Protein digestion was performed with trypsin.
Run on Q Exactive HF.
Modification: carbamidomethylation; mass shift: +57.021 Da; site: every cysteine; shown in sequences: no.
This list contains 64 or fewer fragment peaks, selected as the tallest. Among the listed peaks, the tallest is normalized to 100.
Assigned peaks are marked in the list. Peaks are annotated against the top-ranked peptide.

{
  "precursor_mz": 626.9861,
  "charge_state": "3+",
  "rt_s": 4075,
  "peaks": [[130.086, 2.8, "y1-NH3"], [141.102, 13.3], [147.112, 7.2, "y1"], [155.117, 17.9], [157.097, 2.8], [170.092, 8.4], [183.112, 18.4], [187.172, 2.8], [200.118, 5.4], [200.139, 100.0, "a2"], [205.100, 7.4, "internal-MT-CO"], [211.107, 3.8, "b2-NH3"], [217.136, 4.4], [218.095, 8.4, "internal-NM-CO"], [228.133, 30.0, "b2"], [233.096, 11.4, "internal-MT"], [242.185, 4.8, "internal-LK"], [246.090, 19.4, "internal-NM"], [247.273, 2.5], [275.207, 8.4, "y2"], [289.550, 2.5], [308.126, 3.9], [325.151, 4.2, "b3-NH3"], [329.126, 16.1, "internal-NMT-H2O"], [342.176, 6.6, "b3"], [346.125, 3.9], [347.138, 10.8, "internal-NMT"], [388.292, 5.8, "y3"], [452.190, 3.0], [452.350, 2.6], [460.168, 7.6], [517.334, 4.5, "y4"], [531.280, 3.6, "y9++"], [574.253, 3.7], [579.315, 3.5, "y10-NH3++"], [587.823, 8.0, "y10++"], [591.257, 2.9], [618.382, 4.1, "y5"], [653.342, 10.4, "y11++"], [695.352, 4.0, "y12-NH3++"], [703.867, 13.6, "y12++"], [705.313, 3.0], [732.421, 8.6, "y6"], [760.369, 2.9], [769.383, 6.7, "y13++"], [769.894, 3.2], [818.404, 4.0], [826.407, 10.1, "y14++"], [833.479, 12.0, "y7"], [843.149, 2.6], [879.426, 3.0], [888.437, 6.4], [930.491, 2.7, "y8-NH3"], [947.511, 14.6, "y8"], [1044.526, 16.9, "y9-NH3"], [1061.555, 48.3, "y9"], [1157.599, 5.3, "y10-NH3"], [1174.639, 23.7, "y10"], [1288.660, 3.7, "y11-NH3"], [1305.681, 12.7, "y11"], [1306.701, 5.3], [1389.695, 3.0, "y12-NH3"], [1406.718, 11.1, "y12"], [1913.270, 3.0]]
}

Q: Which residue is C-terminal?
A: The residue is lysine (K).

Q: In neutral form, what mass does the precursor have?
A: In daltons, 1877.936, from (m/z − 1.00728) × 3.

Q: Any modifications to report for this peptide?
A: No modification to report.

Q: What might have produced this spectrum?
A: NINMTMINNTNTELKK
P(correct): 99%

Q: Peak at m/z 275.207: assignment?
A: m/z 275.207 = y2; the last 2 residues (KK), charge 1+.

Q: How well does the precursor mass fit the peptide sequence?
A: The calculated m/z is 626.9852, so the error is +1.4 ppm.

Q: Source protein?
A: Oligopeptide ABC transporter (Binding lipoprotein) (BATR1942_03350, A0ABM5LUU7), residues 247 to 262.